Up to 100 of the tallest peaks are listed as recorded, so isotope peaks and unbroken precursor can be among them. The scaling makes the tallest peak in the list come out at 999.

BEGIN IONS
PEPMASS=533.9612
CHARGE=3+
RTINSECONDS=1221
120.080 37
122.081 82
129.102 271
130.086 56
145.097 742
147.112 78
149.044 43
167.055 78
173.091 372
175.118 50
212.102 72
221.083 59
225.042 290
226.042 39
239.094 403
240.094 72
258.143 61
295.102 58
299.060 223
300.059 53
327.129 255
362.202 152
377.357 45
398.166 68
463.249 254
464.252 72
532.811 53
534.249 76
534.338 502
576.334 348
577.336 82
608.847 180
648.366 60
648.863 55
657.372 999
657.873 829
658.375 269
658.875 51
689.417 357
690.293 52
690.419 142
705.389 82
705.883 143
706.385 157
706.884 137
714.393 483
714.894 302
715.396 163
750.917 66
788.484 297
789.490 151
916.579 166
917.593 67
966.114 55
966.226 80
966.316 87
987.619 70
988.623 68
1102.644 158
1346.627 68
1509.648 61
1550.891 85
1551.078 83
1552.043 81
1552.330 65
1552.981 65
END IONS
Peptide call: TANPNDAKVILTSQK
Estimated probability: 99%
Elemental formula: C68H118N20O24
Theoretical neutral mass: 1598.8628 Da
Share of listed intensity explained: 73%
Bonds covered: 12 of 14
From protein: Galactokinase (SS50377_16680, V6LGI2)
Observed mass: 1598.862 Da
Order not fixed by the main ion series: T1-A2, S13-Q14
Labelled peaks: 657.372 y12++; 657.873 y12++ 13C; 145.097 a2+; 714.393 y13++; 173.091 b2+; 689.417 y6+; 576.334 y5+; 714.894 y13++ 13C; 788.484 y7+; 129.102 y1-H2O+; 658.375 y12++ 13C2; 327.129 int PND; 463.249 y4+; 608.847 y11++; 916.579 y8+; 715.396 y13++ 13C2; 1102.644 y10+; 706.385 y13-NH3++ 13C; 362.202 y3+; 789.490 y7+ 13C; 705.883 y13-NH3++; 690.419 y6+ 13C; 706.884 y13-NH3++ 13C2; 577.336 y5+ 13C; 705.389 y13-H2O++; 147.112 y1+; 464.252 y4+ 13C; 212.102 int NP; 987.619 y9+; 398.166 int PNDA; 988.623 y9+ 13C; 258.143 y2-NH3+; 648.366 y12-H2O++; 130.086 y1-NH3+; 648.863 y12-H2O++ 13C; 658.875 y12++ 13C3

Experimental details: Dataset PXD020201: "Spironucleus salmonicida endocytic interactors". Biological source: Spironucleus salmonicida. Sample details: extract: native anti-HA co-immunoprecipitation eluate. Proteolytic enzyme: trypsin. Spectrometer: Orbitrap Fusion Lumos.